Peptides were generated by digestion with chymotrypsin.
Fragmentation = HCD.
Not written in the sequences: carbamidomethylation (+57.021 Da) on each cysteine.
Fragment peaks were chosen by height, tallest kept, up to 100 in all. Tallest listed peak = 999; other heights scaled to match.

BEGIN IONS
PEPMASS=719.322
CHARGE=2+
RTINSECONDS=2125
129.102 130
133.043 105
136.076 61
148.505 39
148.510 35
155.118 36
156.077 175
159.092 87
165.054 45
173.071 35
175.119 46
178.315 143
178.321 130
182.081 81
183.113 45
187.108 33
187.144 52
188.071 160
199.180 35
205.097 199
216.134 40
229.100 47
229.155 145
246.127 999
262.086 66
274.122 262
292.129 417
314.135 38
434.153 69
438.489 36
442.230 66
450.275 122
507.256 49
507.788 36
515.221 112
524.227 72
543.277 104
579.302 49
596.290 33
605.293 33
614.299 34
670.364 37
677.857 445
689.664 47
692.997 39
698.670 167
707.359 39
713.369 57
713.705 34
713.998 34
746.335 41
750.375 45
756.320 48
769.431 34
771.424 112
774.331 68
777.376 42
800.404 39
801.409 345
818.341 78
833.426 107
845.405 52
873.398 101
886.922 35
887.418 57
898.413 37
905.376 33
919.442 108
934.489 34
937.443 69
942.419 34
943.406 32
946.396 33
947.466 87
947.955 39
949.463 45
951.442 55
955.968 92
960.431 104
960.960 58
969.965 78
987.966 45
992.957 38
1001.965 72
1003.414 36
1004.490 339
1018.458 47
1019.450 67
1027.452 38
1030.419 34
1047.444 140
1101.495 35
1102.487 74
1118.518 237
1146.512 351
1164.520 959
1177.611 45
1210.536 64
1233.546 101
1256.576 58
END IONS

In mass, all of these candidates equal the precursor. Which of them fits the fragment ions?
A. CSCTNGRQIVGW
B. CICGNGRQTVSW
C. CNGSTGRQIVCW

Candidate B: CICGNGRQTVSW.

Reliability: 0.99
Assignments: 133.043: a1, 159.092: immonium W, 187.108: int. VS, 205.097: y1, 246.127: a2, 274.122: b2, 292.129: y2, 434.153: b3, 515.221: b9-H2O++, 524.227: b9++, 818.341: b7, 833.426: y7, 946.396: b8, 947.466: y8, 1004.490: y9, 1019.450: a9, 1030.419: b9-NH3, 1047.444: b9, 1118.518: a10, 1146.512: b10, 1164.520: y10, 1233.546: b11